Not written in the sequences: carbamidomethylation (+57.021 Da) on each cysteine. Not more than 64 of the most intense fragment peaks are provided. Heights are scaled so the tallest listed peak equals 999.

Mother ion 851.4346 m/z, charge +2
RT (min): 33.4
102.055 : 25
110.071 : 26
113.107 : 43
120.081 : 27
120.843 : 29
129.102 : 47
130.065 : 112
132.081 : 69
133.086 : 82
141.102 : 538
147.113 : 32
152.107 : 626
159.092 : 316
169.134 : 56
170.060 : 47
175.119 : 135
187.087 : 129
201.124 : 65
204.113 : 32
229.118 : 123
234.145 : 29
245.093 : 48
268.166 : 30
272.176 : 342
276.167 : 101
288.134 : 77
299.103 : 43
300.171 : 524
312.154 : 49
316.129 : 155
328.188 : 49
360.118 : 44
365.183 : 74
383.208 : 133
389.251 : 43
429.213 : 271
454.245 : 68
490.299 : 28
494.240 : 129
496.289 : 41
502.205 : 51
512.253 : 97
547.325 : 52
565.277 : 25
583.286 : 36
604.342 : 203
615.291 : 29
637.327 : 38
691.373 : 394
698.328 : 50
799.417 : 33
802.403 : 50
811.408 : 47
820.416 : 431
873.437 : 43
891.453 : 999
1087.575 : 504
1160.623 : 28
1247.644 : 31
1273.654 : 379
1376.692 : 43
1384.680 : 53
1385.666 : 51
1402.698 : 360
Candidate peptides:
1. IWEWK(cr)AESGGTITR - high
Modified residues: crotonylation on K5; Molecular formula: C78H116N20O23; Calculated mass: 1700.8522 Da; Precursor error: +1.4 ppm; Cleavages seen: 12 of 13; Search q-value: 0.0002; Source protein: Valine--tRNA ligase (valS, Q8XCB3); Residues: 114-127; Taxon: Escherichia coli; Precursor neutral mass: 1700.855 Da; Stretches of unproven order: I1-W2
Marked peaks:
102.055 : 25 = immonium E
110.071 : 26 = unknown
113.107 : 43 = unknown
120.081 : 27 = unknown
120.843 : 29 = unknown
129.102 : 47 = unknown
130.065 : 112 = unknown
132.081 : 69 = unknown
133.086 : 82 = unknown
141.102 : 538 = unknown
147.113 : 32 = unknown
152.107 : 626 = unknown
159.092 : 316 = immonium W
169.134 : 56 = unknown
170.060 : 47 = unknown
175.119 : 135 = y1
187.087 : 129 = unknown
201.124 : 65 = unknown
204.113 : 32 = unknown
229.118 : 123 = unknown
234.145 : 29 = unknown
245.093 : 48 = unknown
268.166 : 30 = internal-K(cr)A
272.176 : 342 = a2
276.167 : 101 = y2
288.134 : 77 = internal-WE-28
299.103 : 43 = unknown
300.171 : 524 = b2
312.154 : 49 = unknown
316.129 : 155 = internal-WE
328.188 : 49 = unknown
360.118 : 44 = unknown
365.183 : 74 = unknown
383.208 : 133 = internal-WK(cr)
389.251 : 43 = y3
429.213 : 271 = b3
454.245 : 68 = internal-WK(cr)A
490.299 : 28 = y4
494.240 : 129 = internal-EWK(cr)-18
496.289 : 41 = unknown
502.205 : 51 = internal-WEW
512.253 : 97 = internal-EWK(cr)
547.325 : 52 = y5
565.277 : 25 = unknown
583.286 : 36 = internal-EWK(cr)A
604.342 : 203 = y6
615.291 : 29 = b4
637.327 : 38 = y11(2+)
691.373 : 394 = y7
698.328 : 50 = internal-WEWK(cr)
799.417 : 33 = unknown
802.403 : 50 = y8-18
811.408 : 47 = b5
820.416 : 431 = y8
873.437 : 43 = y9-18
891.453 : 999 = y9
1087.575 : 504 = y10
1160.623 : 28 = unknown
1247.644 : 31 = unknown
1273.654 : 379 = y11
1376.692 : 43 = unknown
1384.680 : 53 = y12-18
1385.666 : 51 = y12-17
1402.698 : 360 = y12

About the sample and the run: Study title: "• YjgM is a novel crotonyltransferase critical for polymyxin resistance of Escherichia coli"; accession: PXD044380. The sample originates from Escherichia coli. The proteins were cleaved with trypsin. The spectra come from Q Exactive, and fragmentation was by HCD.